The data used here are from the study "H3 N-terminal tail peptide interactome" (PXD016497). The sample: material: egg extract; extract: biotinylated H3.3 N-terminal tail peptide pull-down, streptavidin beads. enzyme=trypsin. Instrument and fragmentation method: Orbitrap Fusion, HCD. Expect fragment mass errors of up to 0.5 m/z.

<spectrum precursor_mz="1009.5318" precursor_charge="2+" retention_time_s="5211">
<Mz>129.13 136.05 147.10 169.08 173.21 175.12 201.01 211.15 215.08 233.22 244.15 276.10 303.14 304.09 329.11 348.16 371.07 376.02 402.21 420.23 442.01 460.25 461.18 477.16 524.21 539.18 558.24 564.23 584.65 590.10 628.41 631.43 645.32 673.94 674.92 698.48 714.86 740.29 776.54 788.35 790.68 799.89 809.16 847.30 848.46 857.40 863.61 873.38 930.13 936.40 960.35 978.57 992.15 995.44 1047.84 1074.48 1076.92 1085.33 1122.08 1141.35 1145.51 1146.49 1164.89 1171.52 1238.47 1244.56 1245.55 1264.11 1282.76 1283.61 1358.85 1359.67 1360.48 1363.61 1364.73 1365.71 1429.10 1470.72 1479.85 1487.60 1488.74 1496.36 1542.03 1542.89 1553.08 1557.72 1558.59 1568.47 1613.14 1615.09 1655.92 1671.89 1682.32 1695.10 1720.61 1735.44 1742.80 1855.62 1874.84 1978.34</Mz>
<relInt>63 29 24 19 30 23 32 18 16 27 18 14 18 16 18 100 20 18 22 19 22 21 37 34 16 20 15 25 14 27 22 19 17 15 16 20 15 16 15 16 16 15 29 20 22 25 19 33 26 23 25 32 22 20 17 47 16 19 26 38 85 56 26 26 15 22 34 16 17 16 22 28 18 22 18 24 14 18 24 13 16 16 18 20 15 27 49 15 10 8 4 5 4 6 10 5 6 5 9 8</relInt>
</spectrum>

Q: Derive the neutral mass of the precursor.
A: It is 2017.049 Da, since (m/z − 1.00728) × 2 gives that value.

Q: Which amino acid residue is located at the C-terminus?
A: K = lysine.

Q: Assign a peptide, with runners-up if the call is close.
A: SIFIAQNVANLQELGGSEK [0.99]

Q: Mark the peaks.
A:
* 348.16 = b(3)
* 1145.51 = y(11)
* 129.13 = y(1)-H2O
* 1146.49 = y(11) iso1
* 1074.48 = y(10)
* 461.18 = b(4)
* 477.16 = y(5)
* 873.38 = b(8)
* 201.01 = b(2)
* 1557.72 = y(15)
* 590.10 = y(6)
* 1171.52 = b(11)
* 960.35 = y(9)
* 147.10 = y(1)
* 1244.56 = y(12)
* 402.21 = y(4)-H2O
* 847.30 = y(8)
* 420.23 = y(4)
* 276.10 = y(2)
* 1742.80 = b(17)
* 1655.92 = b(16)

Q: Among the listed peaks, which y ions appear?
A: y1, y2, y4, y5, y6, y8, y9, y10, y11, y12 and y15.

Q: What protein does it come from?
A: UBR-type domain-containing protein (XELAEV_18037980mg, A0A974HB40), residues 298 to 316; the same sequence is also encoded elsewhere (other genes: 1).

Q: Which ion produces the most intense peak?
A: m/z 348.16 is assigned as b(3), that is, the first 3 residues (SIF), charge 1+.

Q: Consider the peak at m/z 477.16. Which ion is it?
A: At m/z 477.16: y(5), corresponding to the last 5 residues (GGSEK), charge 1+.